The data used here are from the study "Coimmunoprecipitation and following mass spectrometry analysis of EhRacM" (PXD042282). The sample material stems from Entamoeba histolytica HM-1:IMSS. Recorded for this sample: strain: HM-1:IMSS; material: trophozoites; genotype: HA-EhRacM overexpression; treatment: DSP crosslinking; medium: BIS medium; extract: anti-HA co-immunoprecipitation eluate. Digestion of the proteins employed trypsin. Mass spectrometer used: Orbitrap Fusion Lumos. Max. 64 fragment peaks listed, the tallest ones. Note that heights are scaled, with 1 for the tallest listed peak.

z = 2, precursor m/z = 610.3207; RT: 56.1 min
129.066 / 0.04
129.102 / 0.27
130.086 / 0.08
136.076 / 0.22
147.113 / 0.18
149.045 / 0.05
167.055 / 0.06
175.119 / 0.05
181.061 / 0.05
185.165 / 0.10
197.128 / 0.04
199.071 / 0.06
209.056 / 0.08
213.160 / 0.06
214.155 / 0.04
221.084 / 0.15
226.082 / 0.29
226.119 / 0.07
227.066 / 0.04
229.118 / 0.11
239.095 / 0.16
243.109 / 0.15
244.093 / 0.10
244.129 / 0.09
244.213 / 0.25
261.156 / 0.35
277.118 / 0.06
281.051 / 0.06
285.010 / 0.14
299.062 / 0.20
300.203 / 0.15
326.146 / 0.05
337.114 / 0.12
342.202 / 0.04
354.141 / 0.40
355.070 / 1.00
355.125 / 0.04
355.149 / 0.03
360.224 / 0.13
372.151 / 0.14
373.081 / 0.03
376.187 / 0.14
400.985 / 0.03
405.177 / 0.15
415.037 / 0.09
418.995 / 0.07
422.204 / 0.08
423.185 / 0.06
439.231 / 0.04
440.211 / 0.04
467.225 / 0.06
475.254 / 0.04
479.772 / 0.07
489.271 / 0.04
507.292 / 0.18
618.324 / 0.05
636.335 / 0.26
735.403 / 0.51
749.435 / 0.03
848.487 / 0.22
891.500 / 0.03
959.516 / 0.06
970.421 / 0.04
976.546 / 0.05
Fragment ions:
* 147.113 = y1
* 261.156 = y2
* 360.224 = y3
* 507.292 = y4
* 636.335 = y5
* 735.403 = y6
* 848.487 = y7
* 976.546 = y8
* 244.093 = b2
* 372.151 = b3
* 129.102 = y1-18
* 130.086 = y1-17
* 244.129 = y2-17
* 618.324 = y5-18
* 959.516 = y8-17
* 479.772 = y8-18^2
* 226.082 = b2-18
* 227.066 = b2-17
* 354.141 = b3-18
* 355.125 = b3-17
* 467.225 = b4-18
* 185.165 = internal IV-28
* 213.160 = internal IV
* 229.118 = internal VE
* 243.109 = internal NQ
* 277.118 = internal EF
* 342.202 = internal IVE
* 376.187 = internal VEF
* 475.254 = internal VEFV
* 489.271 = internal IVEF
Assignment: ENQIVEFVNK, probability 99%
Modifications: none
Matched intensity: 53%
Cleavages seen: 8 of 9
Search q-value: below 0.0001
Protein: Ras GTPase-activating protein, putative (EHI_182780, C4LV59)
Residues: 459-468
Observed mass: 1218.627 Da
Stretches of unproven order: E1-N2